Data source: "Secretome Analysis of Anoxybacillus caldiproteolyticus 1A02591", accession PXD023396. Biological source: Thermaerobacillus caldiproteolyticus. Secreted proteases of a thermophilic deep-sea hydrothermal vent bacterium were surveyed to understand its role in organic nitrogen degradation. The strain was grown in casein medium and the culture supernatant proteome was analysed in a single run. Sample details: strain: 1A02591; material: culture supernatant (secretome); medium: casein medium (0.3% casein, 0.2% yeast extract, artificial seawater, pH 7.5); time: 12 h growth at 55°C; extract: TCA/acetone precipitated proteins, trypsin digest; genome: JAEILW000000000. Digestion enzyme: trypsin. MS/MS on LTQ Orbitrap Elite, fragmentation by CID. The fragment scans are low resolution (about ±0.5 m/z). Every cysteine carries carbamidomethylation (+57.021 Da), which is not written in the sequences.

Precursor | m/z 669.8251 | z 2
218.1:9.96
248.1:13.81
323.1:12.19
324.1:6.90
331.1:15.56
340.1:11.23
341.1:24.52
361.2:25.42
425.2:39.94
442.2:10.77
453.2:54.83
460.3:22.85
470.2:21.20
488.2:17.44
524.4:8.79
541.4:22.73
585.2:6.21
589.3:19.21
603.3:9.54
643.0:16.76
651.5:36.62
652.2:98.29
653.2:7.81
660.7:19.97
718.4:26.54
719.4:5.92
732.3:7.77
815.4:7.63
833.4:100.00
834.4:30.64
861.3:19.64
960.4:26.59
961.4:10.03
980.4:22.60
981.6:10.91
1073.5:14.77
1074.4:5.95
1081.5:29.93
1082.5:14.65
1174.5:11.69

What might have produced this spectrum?
EQTFDEEVLTK, 99%

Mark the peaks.
y2 248.1 | y3 361.2 | y4 460.3 | y5 589.3 | y6 718.4 | y7 833.4 | y8 980.4 | y9 1081.5 | y9++ 541.4 | y7-H2O 815.4 | b3-H2O 341.1 | b4-H2O 488.2 | b5-H2O 603.3 | b6-H2O 732.3 | b7-H2O 861.3 | b8-H2O 960.4 | b9-H2O 1073.5 | b10-H2O 1174.5 | a3 331.1 | precursor-H2O++ 660.7 | y6 isotope 719.4 | y7 isotope 834.4 | y8 isotope 981.6 | y9 isotope 1082.5

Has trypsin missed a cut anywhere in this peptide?
None.

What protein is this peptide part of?
Probable endonuclease 4 (nfo, A0A7W0BXE7), residues 283 to 293.

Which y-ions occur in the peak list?
y2, y3, y4, y5, y6, y7, y8 and y9.

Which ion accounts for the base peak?
mz=833.4; ion=y7; description=the last 7 residues (DEEVLTK), charge 1+